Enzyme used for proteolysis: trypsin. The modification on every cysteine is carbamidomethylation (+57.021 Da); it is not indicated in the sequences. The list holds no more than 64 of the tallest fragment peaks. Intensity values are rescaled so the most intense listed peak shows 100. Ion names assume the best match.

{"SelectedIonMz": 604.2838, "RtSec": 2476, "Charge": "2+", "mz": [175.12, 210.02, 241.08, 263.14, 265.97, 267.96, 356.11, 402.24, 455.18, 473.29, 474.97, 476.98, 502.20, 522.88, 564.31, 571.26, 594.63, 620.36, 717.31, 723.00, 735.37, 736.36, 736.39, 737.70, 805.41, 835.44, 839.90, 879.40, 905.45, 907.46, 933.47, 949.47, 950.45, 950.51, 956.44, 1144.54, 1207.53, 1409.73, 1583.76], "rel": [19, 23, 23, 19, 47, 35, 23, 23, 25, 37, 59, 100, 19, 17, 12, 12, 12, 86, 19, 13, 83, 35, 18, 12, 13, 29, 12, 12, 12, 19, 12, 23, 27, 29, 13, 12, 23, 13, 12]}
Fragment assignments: 175.12 -> y_1; 402.24 -> y_3; 473.29 -> y_4; 620.36 -> y_5; 735.37 -> y_6; 949.47 -> y_8; 241.08 -> b_2-H2O; 356.11 -> b_3-H2O; 455.18 -> b_4-H2O
Putative peptide: EEDVDFANLR (very strong, 99%)
Chemical formula: C51H78N14O20 | Calculated mass: 1206.5517 Da | Error: +1.1 ppm | Explained intensity: 33% | Observed mass: 1206.553 Da | Stretches of unproven order: D3-V4, N8-L9